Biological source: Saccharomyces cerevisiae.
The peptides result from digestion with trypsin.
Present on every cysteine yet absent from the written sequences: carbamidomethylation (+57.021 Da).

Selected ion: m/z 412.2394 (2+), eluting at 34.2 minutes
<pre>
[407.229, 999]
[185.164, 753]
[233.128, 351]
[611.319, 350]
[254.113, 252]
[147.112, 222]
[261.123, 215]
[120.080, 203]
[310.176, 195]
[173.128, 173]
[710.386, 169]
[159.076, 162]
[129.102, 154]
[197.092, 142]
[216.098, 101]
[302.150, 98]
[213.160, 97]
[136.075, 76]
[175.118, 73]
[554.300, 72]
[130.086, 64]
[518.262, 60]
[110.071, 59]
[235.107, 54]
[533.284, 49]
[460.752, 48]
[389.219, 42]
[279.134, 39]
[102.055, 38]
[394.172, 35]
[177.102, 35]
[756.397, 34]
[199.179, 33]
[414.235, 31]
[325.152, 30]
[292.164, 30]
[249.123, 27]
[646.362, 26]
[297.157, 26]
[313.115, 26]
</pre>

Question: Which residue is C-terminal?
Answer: K, lysine.

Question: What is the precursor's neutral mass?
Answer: 822.464 Da, found by subtracting 1.00728 from the m/z and multiplying the difference by 2.

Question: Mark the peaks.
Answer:
147.112: y(1) +K
310.176: y(2) +Y
407.229: y(3) +P
554.300: y(4) +F
611.319: y(5) +G
710.386: y(6) +V
213.160: b(2) +LV
129.102: y(1)-H2O
130.086: y(1)-NH3
292.164: y(2)-H2O
389.219: y(3)-H2O
185.164: a(2)
233.128: internal-PY-CO
261.123: internal-PY
302.150: internal-GFP
120.080: immonium F
136.075: immonium Y

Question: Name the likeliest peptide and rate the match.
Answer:
  LVGFPYK	near certain, 99%

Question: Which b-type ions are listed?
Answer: b2.